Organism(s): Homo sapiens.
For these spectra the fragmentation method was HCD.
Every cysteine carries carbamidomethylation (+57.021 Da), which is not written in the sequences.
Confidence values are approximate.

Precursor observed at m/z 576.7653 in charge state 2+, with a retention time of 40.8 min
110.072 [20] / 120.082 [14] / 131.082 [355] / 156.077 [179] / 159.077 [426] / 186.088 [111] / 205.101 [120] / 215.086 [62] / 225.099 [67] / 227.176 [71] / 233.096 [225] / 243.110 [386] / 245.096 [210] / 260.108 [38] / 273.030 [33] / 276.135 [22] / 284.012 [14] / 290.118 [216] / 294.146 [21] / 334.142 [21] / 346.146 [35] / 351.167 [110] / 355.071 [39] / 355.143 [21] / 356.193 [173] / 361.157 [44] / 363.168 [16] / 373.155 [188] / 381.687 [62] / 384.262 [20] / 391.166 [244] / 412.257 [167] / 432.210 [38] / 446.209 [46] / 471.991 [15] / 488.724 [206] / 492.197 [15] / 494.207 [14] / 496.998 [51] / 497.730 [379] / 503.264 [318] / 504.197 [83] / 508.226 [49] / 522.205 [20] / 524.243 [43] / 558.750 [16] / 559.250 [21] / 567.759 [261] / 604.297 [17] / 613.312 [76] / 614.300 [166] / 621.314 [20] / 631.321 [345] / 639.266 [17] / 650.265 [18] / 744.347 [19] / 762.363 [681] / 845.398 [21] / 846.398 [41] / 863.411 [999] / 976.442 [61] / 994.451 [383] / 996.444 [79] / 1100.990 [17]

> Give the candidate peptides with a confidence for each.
{"SAMTMQFISH": "firm, 99%"}

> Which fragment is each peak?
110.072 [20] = Imm-H / 120.082 [14] = Imm-F / 131.082 [355] = a2+ / 156.077 [179] = y1+ / 159.077 [426] = b2+ / 186.088 [111] = ? / 205.101 [120] = MT-CO internal / 215.086 [62] = MT-H2O internal / 225.099 [67] = y2-H2O+ / 227.176 [71] = ? / 233.096 [225] = MT internal / 243.110 [386] = y2+ / 245.096 [210] = ? / 260.108 [38] = MQ internal / 273.030 [33] = ? / 276.135 [22] = QF internal / 284.012 [14] = ? / 290.118 [216] = b3+ / 294.146 [21] = ? / 334.142 [21] = ? / 346.146 [35] = ? / 351.167 [110] = ? / 355.071 [39] = ? / 355.143 [21] = ? / 356.193 [173] = y3+ / 361.157 [44] = TMQ internal / 363.168 [16] = ? / 373.155 [188] = b4-H2O+ / 381.687 [62] = y6++ / 384.262 [20] = ? / 391.166 [244] = b4+ / 412.257 [167] = ? / 432.210 [38] = y7++ / 446.209 [46] = ? / 471.991 [15] = ? / 488.724 [206] = y8-H2O++ / 492.197 [15] = MTMQ internal / 494.207 [14] = ? / 496.998 [51] = ? / 497.730 [379] = y8++ / 503.264 [318] = y4+ / 504.197 [83] = b5-H2O+ / 508.226 [49] = TMQF internal / 522.205 [20] = b5+ / 524.243 [43] = y9-H2O++ / 558.750 [16] = ? / 559.250 [21] = ? / 567.759 [261] = precursor-H2O++ / 604.297 [17] = ? / 613.312 [76] = y5-H2O+ / 614.300 [166] = y5-NH3+ / 621.314 [20] = ? / 631.321 [345] = y5+ / 639.266 [17] = ? / 650.265 [18] = b6+ / 744.347 [19] = y6-H2O+ / 762.363 [681] = y6+ / 845.398 [21] = y7-H2O+ / 846.398 [41] = ? / 863.411 [999] = y7+ / 976.442 [61] = y8-H2O+ / 994.451 [383] = y8+ / 996.444 [79] = ? / 1100.990 [17] = ?